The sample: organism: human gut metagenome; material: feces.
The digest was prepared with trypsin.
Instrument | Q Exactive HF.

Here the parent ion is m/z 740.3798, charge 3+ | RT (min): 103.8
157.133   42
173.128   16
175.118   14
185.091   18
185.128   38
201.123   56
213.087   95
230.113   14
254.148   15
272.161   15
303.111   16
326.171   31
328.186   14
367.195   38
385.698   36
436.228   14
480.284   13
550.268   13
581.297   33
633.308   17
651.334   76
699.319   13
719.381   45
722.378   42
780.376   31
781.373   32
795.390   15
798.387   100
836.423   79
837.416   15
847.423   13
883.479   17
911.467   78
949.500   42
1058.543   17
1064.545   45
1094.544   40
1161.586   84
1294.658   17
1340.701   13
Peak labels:
- y3, 367.20
- y4, 480.28
- y7, 722.38
- y8, 836.42
- y9, 949.50
- y10, 1064.55
- y11, 1161.59
- y11++, 581.30
- b5, 436.23
- b6, 550.27
- b7, 651.33
- b7++, 326.17
- b8, 798.39
- b9, 911.47
- b10, 1058.54
- b7-H2O, 633.31
- b8-H2O, 780.38
- b8-NH3, 781.37
- a9, 883.48
- int PD-CO, 185.09
- int PD, 213.09
- y8 isotope, 837.42
Suggested sequence: VAGHANTFIFPDINAGNIGYK
Match confidence: 99%
Theoretical neutral mass: 2218.1171 Da; Error: +0.2 ppm; Share of listed intensity explained: 68%; Bond coverage: 12 of 20; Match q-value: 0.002; Observed mass: 2218.118 Da; Cleavage: one end was not made by the enzyme